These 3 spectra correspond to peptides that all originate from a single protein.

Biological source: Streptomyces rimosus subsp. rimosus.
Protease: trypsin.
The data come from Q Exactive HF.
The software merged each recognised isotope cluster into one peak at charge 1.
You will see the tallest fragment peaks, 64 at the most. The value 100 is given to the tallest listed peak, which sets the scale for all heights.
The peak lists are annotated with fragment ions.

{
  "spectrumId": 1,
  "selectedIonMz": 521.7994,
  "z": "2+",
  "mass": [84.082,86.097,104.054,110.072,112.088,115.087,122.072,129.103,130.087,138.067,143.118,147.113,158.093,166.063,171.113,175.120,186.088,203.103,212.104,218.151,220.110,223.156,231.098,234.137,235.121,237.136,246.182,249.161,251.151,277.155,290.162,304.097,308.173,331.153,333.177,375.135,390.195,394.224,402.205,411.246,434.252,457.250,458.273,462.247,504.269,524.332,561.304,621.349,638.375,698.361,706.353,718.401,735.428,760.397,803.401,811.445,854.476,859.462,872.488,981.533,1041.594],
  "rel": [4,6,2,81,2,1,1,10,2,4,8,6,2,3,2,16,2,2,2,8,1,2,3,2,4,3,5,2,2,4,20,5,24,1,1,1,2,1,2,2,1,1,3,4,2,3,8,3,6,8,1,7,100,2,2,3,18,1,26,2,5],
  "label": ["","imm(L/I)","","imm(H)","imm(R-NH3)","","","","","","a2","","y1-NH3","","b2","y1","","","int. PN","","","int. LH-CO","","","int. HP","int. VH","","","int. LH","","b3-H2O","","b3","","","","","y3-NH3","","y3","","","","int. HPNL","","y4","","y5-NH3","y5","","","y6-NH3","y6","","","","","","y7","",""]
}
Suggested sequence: AVHPNLHVR
Estimated confidence: 99%
Alternatives: none close

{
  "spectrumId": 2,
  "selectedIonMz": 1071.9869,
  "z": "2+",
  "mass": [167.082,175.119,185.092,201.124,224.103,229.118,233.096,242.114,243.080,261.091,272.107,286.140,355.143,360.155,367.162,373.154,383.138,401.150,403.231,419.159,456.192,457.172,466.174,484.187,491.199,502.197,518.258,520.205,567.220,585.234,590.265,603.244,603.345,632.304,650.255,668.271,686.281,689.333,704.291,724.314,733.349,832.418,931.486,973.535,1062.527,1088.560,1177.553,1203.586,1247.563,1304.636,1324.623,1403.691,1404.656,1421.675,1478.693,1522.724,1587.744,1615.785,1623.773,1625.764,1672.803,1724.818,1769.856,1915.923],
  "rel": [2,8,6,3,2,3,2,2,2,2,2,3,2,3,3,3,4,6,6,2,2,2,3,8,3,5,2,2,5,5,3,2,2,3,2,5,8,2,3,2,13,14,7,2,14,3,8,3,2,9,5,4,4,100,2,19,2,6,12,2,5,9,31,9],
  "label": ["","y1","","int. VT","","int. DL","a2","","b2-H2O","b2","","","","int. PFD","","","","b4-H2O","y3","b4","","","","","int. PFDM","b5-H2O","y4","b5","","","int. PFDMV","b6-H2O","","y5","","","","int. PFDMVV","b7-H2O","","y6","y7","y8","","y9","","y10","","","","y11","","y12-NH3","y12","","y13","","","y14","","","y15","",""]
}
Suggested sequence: EMGTTTTPFDMVVTNDLDR
Estimated confidence: 99%
Alternatives: none close

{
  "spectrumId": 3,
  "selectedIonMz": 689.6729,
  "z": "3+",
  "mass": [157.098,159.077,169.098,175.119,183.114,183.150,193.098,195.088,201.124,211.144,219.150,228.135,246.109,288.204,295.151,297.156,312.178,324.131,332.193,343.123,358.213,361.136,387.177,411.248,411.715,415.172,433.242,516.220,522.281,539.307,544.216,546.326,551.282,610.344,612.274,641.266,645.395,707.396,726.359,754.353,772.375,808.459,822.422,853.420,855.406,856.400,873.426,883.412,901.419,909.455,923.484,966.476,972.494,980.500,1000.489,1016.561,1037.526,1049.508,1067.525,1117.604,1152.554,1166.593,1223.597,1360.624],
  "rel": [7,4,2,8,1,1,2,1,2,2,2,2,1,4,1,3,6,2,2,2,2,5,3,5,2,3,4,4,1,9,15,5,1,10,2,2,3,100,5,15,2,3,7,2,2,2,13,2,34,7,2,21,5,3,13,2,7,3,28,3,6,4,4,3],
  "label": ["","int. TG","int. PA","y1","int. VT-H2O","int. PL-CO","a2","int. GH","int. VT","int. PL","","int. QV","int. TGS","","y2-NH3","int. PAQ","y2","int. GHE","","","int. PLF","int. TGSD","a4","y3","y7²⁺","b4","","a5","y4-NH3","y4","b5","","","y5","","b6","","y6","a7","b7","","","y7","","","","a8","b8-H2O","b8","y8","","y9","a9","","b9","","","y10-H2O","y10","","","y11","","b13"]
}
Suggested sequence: GYGHEPLFVTGSDPAQVHR
Estimated confidence: 99%
Alternatives: none close

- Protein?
  Probable phosphoketolase (xfp, A0ABY3YVD1).

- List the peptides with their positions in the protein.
  GYGHEPLFVTGSDPAQVHR (229-247), AVHPNLHVR (706-714), EMGTTTTPFDMVVTNDLDR (718-736).

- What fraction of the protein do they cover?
  Coverage by residue: 47 of 792 (6%).